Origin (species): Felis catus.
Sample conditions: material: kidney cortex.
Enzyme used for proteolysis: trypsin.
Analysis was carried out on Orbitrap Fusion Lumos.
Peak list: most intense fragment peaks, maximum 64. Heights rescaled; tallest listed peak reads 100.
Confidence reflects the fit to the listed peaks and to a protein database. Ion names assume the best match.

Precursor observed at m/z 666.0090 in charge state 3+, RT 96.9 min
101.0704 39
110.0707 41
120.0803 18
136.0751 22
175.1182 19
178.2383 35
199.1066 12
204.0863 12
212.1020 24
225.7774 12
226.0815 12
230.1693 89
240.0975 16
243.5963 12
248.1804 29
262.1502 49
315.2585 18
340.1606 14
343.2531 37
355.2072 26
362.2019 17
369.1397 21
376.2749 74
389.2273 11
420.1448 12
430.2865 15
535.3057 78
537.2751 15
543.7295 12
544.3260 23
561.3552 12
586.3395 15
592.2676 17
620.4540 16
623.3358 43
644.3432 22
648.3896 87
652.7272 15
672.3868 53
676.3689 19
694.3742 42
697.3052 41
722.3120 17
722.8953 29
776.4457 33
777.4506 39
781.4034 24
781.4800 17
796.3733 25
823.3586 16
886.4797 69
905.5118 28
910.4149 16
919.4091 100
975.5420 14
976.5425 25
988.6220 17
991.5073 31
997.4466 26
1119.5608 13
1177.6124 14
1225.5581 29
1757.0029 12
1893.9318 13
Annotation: 175.1182 -> y1 +R, 537.2751 -> y4 +AQY, 697.3052 -> y5 +C[+57.0215], 796.3733 -> y6 +V, 910.4149 -> y7 +N, 997.4466 -> y8 +S, 1225.5581 -> y10 +DL, 343.2531 -> b1 +[+229.1629]-I, 430.2865 -> b2 +S, 544.3260 -> b3 +N, 672.3868 -> b4 +Q, 886.4797 -> b6 +VD, 315.2585 -> a1, 101.0704 -> Imm-Q, 136.0751 -> Imm-Y, 230.1693 -> intact tag
Rank 1: [+229.1629]-ISNQVDLSNVC[+57.0215]AQYR - 0.99
Modified residues: a TMT 6/10/11-plex tag on the N-terminus and carbamidomethylation on C11 | Molecular formula: C81[13C]4H139N24[15N]O28S | Theoretical neutral mass: 1995.0047 Da | Error: +0.3 ppm | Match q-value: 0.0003 | Protein: Nucleoporin 155 (NUP155, A0ABI7ZY25) | Position in protein: 907-921 | Order not fixed by the main ion series: A12-Y14
Likely interfering peptide: [+229.1629]-FSALQQAVPTENTDSR [z=3] - 262.1502 -> y2, 535.3057 -> b3, 592.2676 -> y5, 648.3896 -> b4, 776.4457 -> b5, 919.4091 -> y8, 975.5420 -> b7